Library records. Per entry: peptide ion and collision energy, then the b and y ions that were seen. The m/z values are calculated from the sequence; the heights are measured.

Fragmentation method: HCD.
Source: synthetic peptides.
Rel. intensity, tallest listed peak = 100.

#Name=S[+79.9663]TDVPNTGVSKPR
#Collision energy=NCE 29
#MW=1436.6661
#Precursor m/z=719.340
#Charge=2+
peak	mz	Rel. Int.	label
1	269.053	6	b2
2	272.172	8	y2
3	384.080	16	b3
4	400.267	2	y3
5	429.743	1	y8^2+
6	478.270	69	y9^2+
7	483.149	5	b4
8	487.299	6	y4
9	527.804	29	y10^2+
10	585.317	4	y11^2+
11	586.367	2	y5
12	635.841	4	y12^2+
13	643.389	7	y6
14	744.436	6	y7
15	858.479	4	y8
16	955.532	100	y9
17	1054.600	5	y10

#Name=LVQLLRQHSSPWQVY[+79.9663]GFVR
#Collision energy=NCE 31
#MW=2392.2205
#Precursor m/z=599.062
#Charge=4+
peak	mz	Rel. Int.	label
1	175.119	18	y1
2	213.160	11	b2
3	274.187	10	y2
4	341.218	5	b3
5	410.691	27	y6^2+
6	421.256	3	y3
7	478.277	45	y4
8	482.605	11	b12^3+
9	494.806	4	b8^2+
10	538.322	5	b9^2+
11	581.838	21	b10^2+
12	630.365	10	b11^2+
13	721.307	100	y5
14	723.404	30	b12^2+
15	787.434	50	b13^2+
16	820.375	56	y6
17	836.968	4	b14^2+
18	988.605	4	b8
19	1075.637	4	b9
20	1162.669	14	b10

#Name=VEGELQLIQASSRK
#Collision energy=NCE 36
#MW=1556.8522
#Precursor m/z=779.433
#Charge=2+
peak	mz	Rel. Int.	label
1	147.113	6	y1
2	229.118	48	b2
3	286.140	27	b3
4	303.214	2	y2
5	390.246	7	y3
6	415.182	26	b4
7	477.278	22	y4
8	515.804	3	y9^2+
9	528.266	8	b5
10	548.315	36	y5
11	572.346	6	y10^2+
12	656.325	9	b6
13	665.378	8	y12^2+
14	676.374	90	y6
15	729.899	4	y13^2+
16	769.409	9	b7
17	789.458	96	y7
18	902.542	100	y8
19	1030.600	83	y9
20	1143.684	40	y10
21	1272.727	3	y11
22	1329.749	31	y12
23	1458.791	2	y13

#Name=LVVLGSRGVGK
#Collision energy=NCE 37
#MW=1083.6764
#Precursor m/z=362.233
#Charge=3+
peak	mz	Rel. Int.	label
1	147.113	9	y1
2	204.134	16	y2
3	213.160	27	b2
4	303.203	3	y3
5	330.693	6	y7^2+
6	360.224	9	y4
7	387.235	13	y8^2+
8	516.325	2	y5
9	603.357	7	y6
10	660.379	100	y7
11	773.463	56	y8
12	872.531	3	y9

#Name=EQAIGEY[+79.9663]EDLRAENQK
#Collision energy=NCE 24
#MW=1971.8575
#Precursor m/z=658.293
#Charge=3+
peak	mz	Rel. Int.	label
1	258.108	4	b2
2	329.146	4	b3
3	429.743	4	y7^2+
4	442.230	2	b4
5	673.293	7	y10^2+
6	737.814	5	y11^2+
7	766.325	100	y12^2+
8	822.867	18	y13^2+
9	858.385	25	y14^2+

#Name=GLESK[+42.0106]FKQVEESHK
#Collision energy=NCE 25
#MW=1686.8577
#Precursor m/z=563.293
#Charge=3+
peak	mz	Rel. Int.	label
1	171.113	17	b2
2	300.155	3	b3
3	364.682	2	y6^2+
4	416.732	2	b7^2+
5	428.712	2	y7^2+
6	480.761	4	b8^2+
7	492.759	3	y8^2+
8	500.246	3	y4
9	530.295	1	b9^2+
10	557.293	10	b5
11	566.293	8	y9^2+
12	629.289	10	y5
13	651.346	7	y10^2+
14	694.862	44	y11^2+
15	704.361	2	b6
16	728.357	7	y6
17	759.383	100	y12^2+
18	832.456	2	b7
19	856.416	5	y7
20	960.515	3	b8

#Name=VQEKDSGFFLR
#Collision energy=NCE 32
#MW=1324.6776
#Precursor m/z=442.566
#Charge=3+
peak	mz	Rel. Int.	label
1	175.119	47	y1
2	228.134	15	b2
3	288.203	34	y2
4	357.177	3	b3
5	435.271	78	y3
6	485.272	18	b4
7	549.783	4	y9^2+
8	582.340	22	y4
9	613.812	2	y10^2+
10	639.361	41	y5
11	726.393	76	y6
12	744.352	7	b7
13	841.420	100	y7
14	969.515	25	y8
15	1098.558	3	y9

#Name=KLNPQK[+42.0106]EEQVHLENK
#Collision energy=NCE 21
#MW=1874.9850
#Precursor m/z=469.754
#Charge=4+
peak	mz	Rel. Int.	label
1	147.113	3	y1
2	242.186	3	b2
3	261.156	6	y2
4	291.174	4	b5^2+
5	356.229	42	b3
6	376.227	27	b6^2+
7	432.558	13	y10^3+
8	440.748	2	b7^2+
9	475.244	2	y11^3+
10	498.759	30	y8^2+
11	503.282	3	y4
12	507.595	100	y12^3+
13	545.609	9	y13^3+
14	563.280	80	y9^2+
15	640.341	9	y5
16	648.333	88	y10^2+
17	739.410	3	y6
18	751.446	2	b6

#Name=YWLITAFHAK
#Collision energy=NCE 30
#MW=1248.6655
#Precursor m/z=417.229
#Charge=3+
peak	mz	Rel. Int.	label
1	147.113	13	y1
2	178.108	2	y3^2+
3	218.150	9	y2
4	337.685	8	y6^2+
5	350.150	46	b2
6	355.209	26	y3
7	394.227	4	y7^2+
8	450.769	3	y8^2+
9	463.234	10	b3
10	502.277	26	y4
11	573.314	34	y5
12	674.362	100	y6
13	787.446	34	y7
14	900.530	7	y8

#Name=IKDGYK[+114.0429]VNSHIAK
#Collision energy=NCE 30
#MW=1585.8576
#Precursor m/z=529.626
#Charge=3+
peak	mz	Rel. Int.	label
1	147.113	18	y1
2	218.150	26	y2
3	242.186	15	b2
4	278.166	1	y5^2+
5	331.234	9	y3
6	335.188	4	y6^2+
7	357.213	7	b3
8	384.722	3	y7^2+
9	410.222	8	b6^2+
10	459.756	3	b7^2+
11	468.293	9	y4
12	505.791	17	y8^2+
13	516.777	1	b8^2+
14	555.325	19	y5
15	577.298	6	b5
16	587.322	12	y9^2+
17	615.833	21	y10^2+
18	628.823	15	b10^2+
19	669.368	52	y6
20	673.347	100	y11^2+
21	685.365	6	b11^2+
22	720.883	8	b12^2+
23	737.394	74	y12^2+
24	768.436	34	y7
25	819.436	8	b6
26	918.504	2	b7
27	1010.574	8	y8
28	1230.659	1	y10
29	1256.638	1	b10